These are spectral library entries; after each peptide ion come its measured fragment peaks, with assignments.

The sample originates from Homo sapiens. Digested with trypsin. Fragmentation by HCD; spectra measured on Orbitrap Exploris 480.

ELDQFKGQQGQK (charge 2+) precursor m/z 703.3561
129.102 = 67 [y1-H2O]
130.086 = 23 [y1-NH3]
133.061 = 18
147.113 = 37 [y1]
186.087 = 10 [internal GQ]
197.128 = 27
215.139 = 83 [a2]
225.123 = 27 [b2-H2O]
243.133 = 18 [b2]
244.092 = 41 [internal DQ]
258.144 = 13 [y2-NH3]
276.170 = 12 [internal FK]
314.145 = 8 [internal GQQ]
332.192 = 33 [y3]
340.150 = 33 [b3-H2O]
357.176 = 25 [internal LDQ]
358.159 = 8 [b3]
375.187 = 11
442.239 = 8 [y4-H2O]
443.223 = 11 [y4-NH3]
460.250 = 16 [y4]
468.208 = 17 [b4-H2O]
486.218 = 11 [b4]
515.774 = 20
516.267 = 28 [y9-NH3^2]
524.780 = 11 [y9^2]
582.293 = 35 [y10^2]
628.305 = 16 [y6-NH3]
638.835 = 14 [y11^2]
645.331 = 100 [y6]
694.351 = 47 [precursor-H2O^2]
756.399 = 11 [y7-NH3]
773.426 = 67 [y7]
903.468 = 11 [y8-NH3]
920.493 = 57 [y8]
928.451 = 8 [b8-H2O]
1031.527 = 14 [y9-NH3]
1048.552 = 12 [y9]
1146.554 = 10 [y10-NH3]
1163.579 = 32 [y10]
Confidence: high

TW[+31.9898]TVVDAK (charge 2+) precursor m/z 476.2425
120.081 = 21
129.102 = 45 [y1-H2O]
130.086 = 18 [y1-NH3]
146.060 = 26
147.113 = 41 [y1]
174.055 = 100
200.139 = 8 [y2-H2O]
201.123 = 31 [y2-NH3]
202.050 = 8
214.086 = 12
218.149 = 89 [y2]
292.129 = 11 [a2]
312.177 = 7
320.124 = 34 [b2]
333.176 = 45 [y3]
338.132 = 7
356.160 = 6
399.197 = 6
403.160 = 13 [b3-H2O]
415.218 = 8 [y4-NH3]
421.171 = 12 [b3]
432.244 = 46 [y4]
474.235 = 7
496.299 = 14
502.230 = 5 [b4-H2O]
508.240 = 2
531.312 = 26 [y5]
595.368 = 5
614.350 = 5 [y6-H2O]
632.360 = 84 [y6]
658.389 = 10
676.331 = 2
693.370 = 2
706.397 = 2
724.411 = 5
805.425 = 3
832.418 = 4 [y7-H2O]
833.406 = 6 [y7-NH3]
840.452 = 2
850.428 = 8 [y7]
Confidence: fairly high